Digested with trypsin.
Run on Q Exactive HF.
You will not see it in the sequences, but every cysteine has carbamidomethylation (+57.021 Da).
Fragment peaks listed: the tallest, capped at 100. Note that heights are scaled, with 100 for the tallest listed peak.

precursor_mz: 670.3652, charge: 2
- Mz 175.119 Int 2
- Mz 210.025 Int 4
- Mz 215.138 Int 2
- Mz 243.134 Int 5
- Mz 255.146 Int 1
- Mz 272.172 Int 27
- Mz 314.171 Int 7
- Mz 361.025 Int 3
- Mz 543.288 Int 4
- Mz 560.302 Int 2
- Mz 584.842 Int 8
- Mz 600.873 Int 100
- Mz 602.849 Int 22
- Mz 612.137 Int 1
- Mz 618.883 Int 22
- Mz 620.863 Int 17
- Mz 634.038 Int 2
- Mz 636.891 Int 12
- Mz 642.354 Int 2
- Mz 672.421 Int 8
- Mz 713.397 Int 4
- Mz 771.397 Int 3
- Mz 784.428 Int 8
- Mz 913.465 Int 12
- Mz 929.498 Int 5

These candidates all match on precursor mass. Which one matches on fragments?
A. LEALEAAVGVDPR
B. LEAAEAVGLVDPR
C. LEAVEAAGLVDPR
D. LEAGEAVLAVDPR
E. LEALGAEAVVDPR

LEALEAAVGVDPR, choice A. The counts of b and y ions that match are 9 for A, 4 for B, 4 for C, 4 for D and 5 for E.

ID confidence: 99%
Fragment annotation: 175.119 -> y1; 272.172 -> y2; 543.288 -> y5; 642.354 -> y6; 713.397 -> y7; 784.428 -> y8; 913.465 -> y9; 243.134 -> b2; 314.171 -> b3; 255.146 -> y2-NH3; 215.138 -> a2